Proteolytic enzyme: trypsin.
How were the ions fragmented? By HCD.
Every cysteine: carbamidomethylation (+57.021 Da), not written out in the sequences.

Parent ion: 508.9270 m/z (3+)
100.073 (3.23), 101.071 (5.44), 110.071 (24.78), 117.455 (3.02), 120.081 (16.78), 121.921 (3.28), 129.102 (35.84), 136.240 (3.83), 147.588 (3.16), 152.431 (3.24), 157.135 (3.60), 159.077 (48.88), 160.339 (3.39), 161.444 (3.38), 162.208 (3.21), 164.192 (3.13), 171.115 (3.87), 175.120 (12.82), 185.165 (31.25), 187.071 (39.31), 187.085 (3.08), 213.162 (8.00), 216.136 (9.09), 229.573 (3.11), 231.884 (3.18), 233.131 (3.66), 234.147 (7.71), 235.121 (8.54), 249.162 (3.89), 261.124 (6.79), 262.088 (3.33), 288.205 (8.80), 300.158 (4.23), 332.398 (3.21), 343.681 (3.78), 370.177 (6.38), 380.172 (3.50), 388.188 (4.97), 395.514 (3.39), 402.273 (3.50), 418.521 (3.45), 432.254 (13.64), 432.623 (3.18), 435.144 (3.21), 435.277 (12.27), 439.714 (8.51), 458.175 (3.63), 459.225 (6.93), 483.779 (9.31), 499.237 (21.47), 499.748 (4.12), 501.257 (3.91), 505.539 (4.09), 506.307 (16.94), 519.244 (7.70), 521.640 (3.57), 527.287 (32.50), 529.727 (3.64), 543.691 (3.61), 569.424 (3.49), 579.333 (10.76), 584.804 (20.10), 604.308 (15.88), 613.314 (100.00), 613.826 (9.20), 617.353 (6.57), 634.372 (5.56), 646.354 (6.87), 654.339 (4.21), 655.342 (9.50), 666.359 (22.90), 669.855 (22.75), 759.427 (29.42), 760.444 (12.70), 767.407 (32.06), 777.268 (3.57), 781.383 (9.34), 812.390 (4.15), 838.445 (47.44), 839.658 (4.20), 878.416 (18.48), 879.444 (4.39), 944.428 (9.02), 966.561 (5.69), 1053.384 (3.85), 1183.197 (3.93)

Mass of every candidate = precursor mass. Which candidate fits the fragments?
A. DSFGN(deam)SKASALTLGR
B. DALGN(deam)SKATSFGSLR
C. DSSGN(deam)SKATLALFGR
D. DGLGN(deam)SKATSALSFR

B. Totals of matched b and y ions: 1 for A, 14 for B, 1 for C and 1 for D.

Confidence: very strong, 99%
Fragment ions: 120.081 [imm. F] | 159.077 [a2+] | 171.115 [internal LG] | 175.120 [y1+] | 187.071 [b2+] | 216.136 [internal SK] | 288.205 [y2+] | 300.158 [b3+] | 432.254 [y4+] | 483.779 [y9++] | 527.287 [y10++] | 579.333 [y5+] | 584.804 [y11++] | 604.308 [y12-H2O++] | 613.314 [y12++] | 666.359 [y6+] | 669.855 [y13++] | 767.407 [y7+] | 838.445 [y8+]